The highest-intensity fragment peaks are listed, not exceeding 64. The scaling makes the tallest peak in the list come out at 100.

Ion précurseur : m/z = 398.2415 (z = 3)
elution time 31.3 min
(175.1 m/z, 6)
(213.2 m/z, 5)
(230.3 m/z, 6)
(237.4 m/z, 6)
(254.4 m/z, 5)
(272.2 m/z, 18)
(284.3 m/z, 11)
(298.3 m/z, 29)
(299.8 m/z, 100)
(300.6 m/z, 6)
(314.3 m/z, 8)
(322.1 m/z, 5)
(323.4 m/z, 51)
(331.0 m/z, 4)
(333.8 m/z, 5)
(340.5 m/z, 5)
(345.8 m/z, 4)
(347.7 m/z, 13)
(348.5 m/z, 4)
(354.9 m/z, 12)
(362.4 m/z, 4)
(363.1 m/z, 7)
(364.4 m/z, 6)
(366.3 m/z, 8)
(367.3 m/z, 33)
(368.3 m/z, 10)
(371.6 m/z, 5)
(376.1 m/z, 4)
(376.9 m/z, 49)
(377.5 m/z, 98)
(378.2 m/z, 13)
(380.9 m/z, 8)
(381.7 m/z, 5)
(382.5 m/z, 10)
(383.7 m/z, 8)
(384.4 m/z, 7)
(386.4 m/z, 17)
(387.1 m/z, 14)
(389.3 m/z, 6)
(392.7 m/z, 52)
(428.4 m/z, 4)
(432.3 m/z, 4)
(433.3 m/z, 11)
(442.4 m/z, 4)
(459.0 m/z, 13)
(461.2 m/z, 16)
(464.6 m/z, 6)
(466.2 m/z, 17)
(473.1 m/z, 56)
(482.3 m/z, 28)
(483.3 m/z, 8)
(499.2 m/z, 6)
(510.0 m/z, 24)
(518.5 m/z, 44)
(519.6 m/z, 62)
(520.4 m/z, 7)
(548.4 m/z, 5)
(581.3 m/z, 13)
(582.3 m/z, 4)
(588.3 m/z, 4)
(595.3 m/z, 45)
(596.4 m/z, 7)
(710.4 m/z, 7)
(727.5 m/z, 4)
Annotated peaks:
y5++ 299.8
precursor-H2O+++ 392.7
b3 595.3
b1 367.3
b3++ 298.3
y4-NH3 482.3
b7++ 510.0
y2 272.2
b2 466.2
b6++ 461.2
b4++ 347.7
b1 isotope 368.3
y4-NH3 isotope 483.3
b3 isotope 596.4
y4 499.2
y1 175.1
y6++ 364.4
y6 727.5
y3 428.4
Candidate: (tmt)-HVEVARPR
Assignment confidence: 99%
Formula: C49[13C]4H90N17[15N]O13
Monoisotopic mass: 1191.7039 Da
Precursor mass error: -1.1 ppm
Share of listed intensity explained: 40%
Bonds covered: 7 of 7
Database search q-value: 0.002
Specificity: one end was not made by the enzyme

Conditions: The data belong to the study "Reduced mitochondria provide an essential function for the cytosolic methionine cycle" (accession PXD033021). Organism: Paratrimastix pyriformis. The proteins underwent trypsin digestion. The spectra come from Orbitrap Fusion, and fragmentation was by CID. Fragments were measured at unit resolution, so match them within 0.5 m/z.